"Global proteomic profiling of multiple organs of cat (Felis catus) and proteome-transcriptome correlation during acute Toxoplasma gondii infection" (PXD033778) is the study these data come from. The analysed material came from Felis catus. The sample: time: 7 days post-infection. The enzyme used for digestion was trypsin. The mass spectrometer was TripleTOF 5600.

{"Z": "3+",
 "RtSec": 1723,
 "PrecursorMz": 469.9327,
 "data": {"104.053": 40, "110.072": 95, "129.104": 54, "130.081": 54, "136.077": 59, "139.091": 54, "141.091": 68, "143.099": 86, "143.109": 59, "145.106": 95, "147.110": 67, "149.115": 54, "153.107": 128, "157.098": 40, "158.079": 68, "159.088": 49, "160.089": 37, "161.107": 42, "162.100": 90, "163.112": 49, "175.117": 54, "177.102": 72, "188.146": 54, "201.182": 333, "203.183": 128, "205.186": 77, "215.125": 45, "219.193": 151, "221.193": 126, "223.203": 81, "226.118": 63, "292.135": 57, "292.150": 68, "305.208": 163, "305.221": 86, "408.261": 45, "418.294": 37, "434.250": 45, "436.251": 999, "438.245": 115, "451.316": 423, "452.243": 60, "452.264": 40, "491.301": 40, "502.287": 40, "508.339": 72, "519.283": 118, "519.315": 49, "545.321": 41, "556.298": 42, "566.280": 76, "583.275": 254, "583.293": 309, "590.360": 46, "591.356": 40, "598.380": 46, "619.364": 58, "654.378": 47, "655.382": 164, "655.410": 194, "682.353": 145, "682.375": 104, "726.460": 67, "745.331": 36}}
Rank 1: (itraq8)-MM(ox)VAGFK(itraq8)
Conf.: fairly high
Could also be: (itraq8)-M(ox)MVAGFK(itraq8) (very low)
The doubt is over which residue is modified.
PTMs: an iTRAQ 8-plex tag on the N-terminus, oxidation on M2 and an iTRAQ 8-plex tag on K7 | Formula: C49[13C]14H106N14[15N]2O15S2 | Precursor error: -8.0 ppm | Share of listed intensity explained: 34% | Cleavages seen: 6 of 6 | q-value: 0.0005 | From protein: Uncharacterized protein (HNRNPU, A0ABI7WM29) | Protein positions: 537-543 | Residues whose order the peaks leave open: none
Ion assignments (best match):
104.053,immonium M
408.261,a1
436.251,b1
451.316,y1
583.293,b2
598.380,y2
655.410,y3
682.353,b3
726.460,y4